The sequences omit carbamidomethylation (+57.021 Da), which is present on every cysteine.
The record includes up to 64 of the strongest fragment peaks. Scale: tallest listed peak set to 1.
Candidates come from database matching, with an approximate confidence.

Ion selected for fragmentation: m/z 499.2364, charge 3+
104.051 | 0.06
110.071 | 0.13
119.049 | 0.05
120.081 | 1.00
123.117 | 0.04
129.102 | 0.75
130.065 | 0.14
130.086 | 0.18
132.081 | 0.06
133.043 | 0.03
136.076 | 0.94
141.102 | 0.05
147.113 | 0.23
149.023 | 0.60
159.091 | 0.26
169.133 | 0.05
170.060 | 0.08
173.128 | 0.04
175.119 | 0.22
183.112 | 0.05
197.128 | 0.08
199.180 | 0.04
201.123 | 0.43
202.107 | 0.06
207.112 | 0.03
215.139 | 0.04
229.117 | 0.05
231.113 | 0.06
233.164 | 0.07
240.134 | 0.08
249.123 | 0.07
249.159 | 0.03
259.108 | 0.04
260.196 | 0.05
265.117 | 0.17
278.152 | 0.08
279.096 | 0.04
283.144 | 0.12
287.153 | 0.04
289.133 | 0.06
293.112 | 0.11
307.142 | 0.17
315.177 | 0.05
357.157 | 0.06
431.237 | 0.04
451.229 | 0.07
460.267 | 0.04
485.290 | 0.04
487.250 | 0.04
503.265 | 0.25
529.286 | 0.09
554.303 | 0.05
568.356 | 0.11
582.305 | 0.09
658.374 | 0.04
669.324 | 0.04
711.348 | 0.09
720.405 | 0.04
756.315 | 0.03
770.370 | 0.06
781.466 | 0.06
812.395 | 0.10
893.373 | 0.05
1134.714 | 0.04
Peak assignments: [(147.113, "y1 +K"), (307.142, "y2 +C"), (503.265, "y4 +PV"), (129.102, "y1-H2O"), (130.086, "y1-NH3"), (289.133, "y2-H2O"), (283.144, "a2"), (357.157, "int PVC"), (120.081, "imm(F)"), (133.043, "imm(C(cam))"), (136.076, "imm(Y)")]
Peptide call: FYEFDYKPVCK
Reliability: strong, 90%
Competing matches: none
Molecular formula: C72H98N14O19S; Calculated mass: 1494.6853 Da; Mass error: +1.4 ppm; Intensity explained: 45%; Backbone bonds with an ion: 3 of 10; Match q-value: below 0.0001; Protein: LIM domain-containing protein (A0A3Q0KRT5); Protein's organism: Schistosoma mansoni; Stretches of unproven order: F1-K7, P8-V9

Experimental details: The sample was prepared from Schistosoma mansoni. The sample: material: male head; time: adult, 45 days after mouse infection; sex: male. Protease for the digest: trypsin.